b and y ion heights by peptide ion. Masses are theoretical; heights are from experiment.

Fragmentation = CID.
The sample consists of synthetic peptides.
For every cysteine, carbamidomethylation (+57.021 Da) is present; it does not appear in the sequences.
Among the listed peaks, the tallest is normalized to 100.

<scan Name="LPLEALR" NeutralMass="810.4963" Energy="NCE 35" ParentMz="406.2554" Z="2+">
<mz_values>175.1190 211.1441 244.6450 288.2030 301.1870 324.2282 349.7134 359.2401 453.2708 488.2827 524.3079 601.3668 637.3920 698.4196</mz_values>
<intensity_values>1 7 1 1 5 2 100 6 2 10 1 25 1 9</intensity_values>
<ion>"y1" "b2" "y4++" "y2" "y5++" "b3" "y6++" "y3" "b4" "y4" "b5" "y5" "b6" "y6"</ion>
</scan>

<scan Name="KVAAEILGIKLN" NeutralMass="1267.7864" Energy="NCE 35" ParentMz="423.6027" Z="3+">
<mz_values>133.0608 150.1075 228.1707 244.1656 246.1448 250.1474 272.6763 299.2078 306.6894 329.2183 363.2314 370.2449 374.2398 385.7604 391.7422 448.2842 450.2816 485.8002 487.3239 499.2875 512.3317 521.3188 544.3453 568.8737 612.3715 657.4294 725.4556 770.5134 782.4771 895.5612 1023.6561 1041.6302</mz_values>
<intensity_values>1 1 1 1 1 1 6 1 7 23 60 2 5 3 11 2 1 1 13 11 3 1 100 13 65 8 3 1 1 1 1 1</intensity_values>
<ion>"y1" "b3++" "b2" "y4++" "y2" "b5++" "y5++" "b3" "b6++" "y6++" "b7++" "b4" "y3" "y7++" "b8++" "b9++" "y8++" "y9++" "y4" "b5" "b10++" "y10++" "y5" "b11++" "b6" "y6" "b7" "y7" "b8" "b9" "b10" "y10"</ion>
</scan>

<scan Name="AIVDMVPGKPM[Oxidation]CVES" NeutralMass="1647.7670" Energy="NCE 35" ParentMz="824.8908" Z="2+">
<mz_values>284.1969 334.1609 399.2238 433.6910 456.2546 462.2017 494.1915 510.7281 530.2643 560.2623 578.2986 625.7825 629.3327 641.2269 658.3140 683.2960 707.8482 726.3855 732.8302 738.2797 772.3695 783.4069 789.3723 866.3746 911.5019 923.3961 1008.5547 1020.4489 1119.5173 1155.5901 1250.5577 1315.6207 1365.5847 1414.6891 1464.6531</mz_values>
<intensity_values>1 1 2 1 1 1 1 1 14 1 1 1 45 3 1 2 3 2 2 9 18 2 2 1 4 3 1 100 5 2 1 1 1 3 1</intensity_values>
<ion>"b3" "y3" "b4" "y7++" "b9++" "y8++" "y4" "y9++" "b5" "y10++" "b11++" "y11++" "b6" "y5" "b12++" "y12++" "b13++" "b7" "y13++" "y6" "b14++" "b8" "y14++" "y7" "b9" "y8" "b10" "y9" "y10" "b11" "y11" "b12" "y12" "b13" "y13"</ion>
</scan>

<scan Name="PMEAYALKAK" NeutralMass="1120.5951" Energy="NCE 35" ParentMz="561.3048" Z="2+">
<mz_values>218.1499 229.1005 265.6867 346.2449 347.2183 358.1431 429.1802 447.2582 459.3289 488.2520 512.7784 530.3661 592.2435 663.2807 693.4294 764.4665 776.3647 893.5091 904.4597 975.4968 1024.5496</mz_values>
<intensity_values>9 29 1 19 3 27 24 19 16 20 29 58 11 16 39 41 16 100 10 19 16</intensity_values>
<ion>"y2" "b2" "y5++" "y3" "y6++" "b3" "b4" "y8++" "y4" "b9++" "y9++" "y5" "b5" "b6" "y6" "y7" "b7" "y8" "b8" "b9" "y9"</ion>
</scan>

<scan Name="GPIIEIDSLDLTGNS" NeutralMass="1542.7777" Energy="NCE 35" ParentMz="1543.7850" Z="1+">
<mz_values>491.2460 510.2922 606.2729 623.3763 719.3570 738.4033 806.3890 825.4352 921.4160 938.5193 1034.5000 1053.5463 1163.5426 1166.6304 1267.6780 1276.6267 1324.6995 1389.7108 1438.7424 1486.7635</mz_values>
<intensity_values>1 7 2 23 2 36 10 25 11 59 15 94 6 89 100 8 28 1 86 1</intensity_values>
<ion>"y5" "b5" "y6" "b6" "y7" "b7" "y8" "b8" "y9" "b9" "y10" "b10" "y11" "b11" "b12" "y12" "b13" "y13" "b14" "y14"</ion>
</scan>

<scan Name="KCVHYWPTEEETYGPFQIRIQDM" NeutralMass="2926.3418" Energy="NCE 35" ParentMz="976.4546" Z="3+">
<mz_values>388.2013 388.2102 393.1439 452.2395 486.2314 506.2279 525.2602 574.3000 601.2766 602.8108 662.3290 684.3425 688.3235 730.3192 775.4131 780.8430 799.3876 862.3747 874.4028 890.8854 903.4717 928.4302 939.4118 978.9540 1012.9460 1027.4803 1050.5400 1072.5033 1076.9753 1120.5200 1133.5173 1147.5929 1201.5459 1202.0518 1204.6143 1211.5679 1268.1099 1270.5812 1330.5885 1332.1392 1367.6776 1400.1307 1459.6311 1468.7253 1560.6787 1597.7679 1723.7421 1726.8105 1780.7635 1956.9008</mz_values>
<intensity_values>1 1 6 5 9 6 6 18 6 17 49 24 18 17 35 56 19 92 37 100 26 19 22 1 13 35 7 8 45 21 71 52 14 14 77 26 50 6 4 17 21 3 5 8 4 3 4 1 5 1</intensity_values>
<ion>"b3" "y6++" "y3" "y7++" "b7++" "y4" "b4" "y9++" "b9++" "y10++" "y5" "y11++" "b5" "b11++" "y6" "b12++" "y13++" "b13++" "b6" "b14++" "y7" "y15++" "b15++" "y16++" "b16++" "y17++" "y8" "b8" "b17++" "y18++" "b18++" "y9" "b9" "y19++" "y10" "b19++" "b20++" "y20++" "b10" "b21++" "y11" "y22++" "b11" "y12" "b12" "y13" "b13" "y14" "b14" "y16"</ion>
</scan>